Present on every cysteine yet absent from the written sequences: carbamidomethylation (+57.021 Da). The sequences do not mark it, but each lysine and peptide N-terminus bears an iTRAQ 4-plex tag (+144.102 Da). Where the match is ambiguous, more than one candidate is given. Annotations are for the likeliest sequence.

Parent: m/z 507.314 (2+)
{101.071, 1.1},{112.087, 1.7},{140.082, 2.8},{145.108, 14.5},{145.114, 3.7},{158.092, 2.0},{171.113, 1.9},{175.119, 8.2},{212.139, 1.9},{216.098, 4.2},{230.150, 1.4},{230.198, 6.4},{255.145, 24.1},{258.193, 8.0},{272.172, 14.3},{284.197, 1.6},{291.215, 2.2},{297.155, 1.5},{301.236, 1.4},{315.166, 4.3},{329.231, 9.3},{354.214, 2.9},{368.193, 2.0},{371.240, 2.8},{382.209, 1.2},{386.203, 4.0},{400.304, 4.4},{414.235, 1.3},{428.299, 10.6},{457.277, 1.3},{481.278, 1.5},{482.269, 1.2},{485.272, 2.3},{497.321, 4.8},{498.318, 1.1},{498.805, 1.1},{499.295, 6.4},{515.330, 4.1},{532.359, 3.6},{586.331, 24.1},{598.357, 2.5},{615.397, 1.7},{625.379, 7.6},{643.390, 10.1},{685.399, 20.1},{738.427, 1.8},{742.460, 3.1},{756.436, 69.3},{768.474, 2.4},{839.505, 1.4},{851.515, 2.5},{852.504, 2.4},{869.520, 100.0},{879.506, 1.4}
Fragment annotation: 101.071 immonium Q, 112.087 immonium R-17, 145.108 intact tag, 158.092 y1-17, 171.113 int. AV, 175.119 y1, 216.098 int. SQ, 230.198 a1, 255.145 y2-17, 258.193 b1, 272.172 y2, 297.155 int. VSQ-18, 301.236 a2, 315.166 int. VSQ, 329.231 b2, 354.214 y3-17, 371.240 y3, 386.203 int. AVSQ, 400.304 a3, 414.235 int. VSQV, 428.299 b3, 482.269 y4-17, 497.321 b4-18, 498.805 precursor-17^2, 499.295 y4, 515.330 b4, 586.331 y5, 615.397 a5, 625.379 b5-18, 643.390 b5, 685.399 y6, 738.427 y7-18, 742.460 b6, 756.436 y7, 839.505 b7
Call: LAVSQVPR (99%)
PTMs: only the fixed ones; Chemical formula: C42[13C]3H80N13[15N]O12; Calculated monoisotopic mass: 1012.6151 Da; Source protein: Transketolase (Tkt, P40142); Precursor neutral mass: 1012.613 Da

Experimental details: Source species: Mus musculus. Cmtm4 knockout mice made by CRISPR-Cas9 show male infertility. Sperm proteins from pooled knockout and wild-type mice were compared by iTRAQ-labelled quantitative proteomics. Sample details: material: sperm; itraq mix: Cmtm4 knockout and wild type. The protein sample was treated with trypsin for digestion. The instrument in this experiment was Q Exactive.